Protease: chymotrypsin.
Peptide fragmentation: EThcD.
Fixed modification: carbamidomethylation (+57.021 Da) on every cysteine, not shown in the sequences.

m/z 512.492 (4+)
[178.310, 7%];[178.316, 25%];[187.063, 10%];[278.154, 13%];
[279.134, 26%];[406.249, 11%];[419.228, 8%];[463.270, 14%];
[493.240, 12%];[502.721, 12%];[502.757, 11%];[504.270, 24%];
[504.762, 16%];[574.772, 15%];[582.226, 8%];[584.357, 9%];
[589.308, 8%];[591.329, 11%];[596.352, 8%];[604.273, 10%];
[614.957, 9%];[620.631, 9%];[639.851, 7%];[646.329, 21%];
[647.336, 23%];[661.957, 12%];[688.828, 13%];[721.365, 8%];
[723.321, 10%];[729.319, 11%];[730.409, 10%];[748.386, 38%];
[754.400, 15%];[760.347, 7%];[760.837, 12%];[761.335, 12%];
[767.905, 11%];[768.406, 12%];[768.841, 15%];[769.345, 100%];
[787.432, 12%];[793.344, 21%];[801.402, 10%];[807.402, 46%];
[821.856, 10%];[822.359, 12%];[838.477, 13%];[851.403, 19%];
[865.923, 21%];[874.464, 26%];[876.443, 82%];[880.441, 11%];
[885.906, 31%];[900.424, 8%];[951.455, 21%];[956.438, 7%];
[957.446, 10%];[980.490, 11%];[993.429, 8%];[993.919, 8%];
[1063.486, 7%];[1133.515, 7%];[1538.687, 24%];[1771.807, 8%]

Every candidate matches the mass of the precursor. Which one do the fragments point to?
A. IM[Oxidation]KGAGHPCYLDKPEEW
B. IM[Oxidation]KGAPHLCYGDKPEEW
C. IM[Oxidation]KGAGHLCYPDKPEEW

Answer: A, IM[Oxidation]KGAGHPCYLDKPEEW. Matching the b, y, c and z ions to the spectrum gives 17 for A, 12 for B and 15 for C.

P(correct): 99%
What each peak is: 278.154 (c2), 406.249 (c3), 463.270 (c4), 493.240 (c9^2), 574.772 (c10^2), 591.329 (c6), 614.957 (b16^3), 620.631 (c16^3), 688.828 (c12^2), 729.319 (z11^2), 793.344 (z13^2), 801.402 (c14^2), 821.856 (z14^2), 822.359 (z14^2 isotope), 865.923 (c15^2), 885.906 (z15^2), 900.424 (z7), 1063.486 (z8), 1771.807 (z15+H)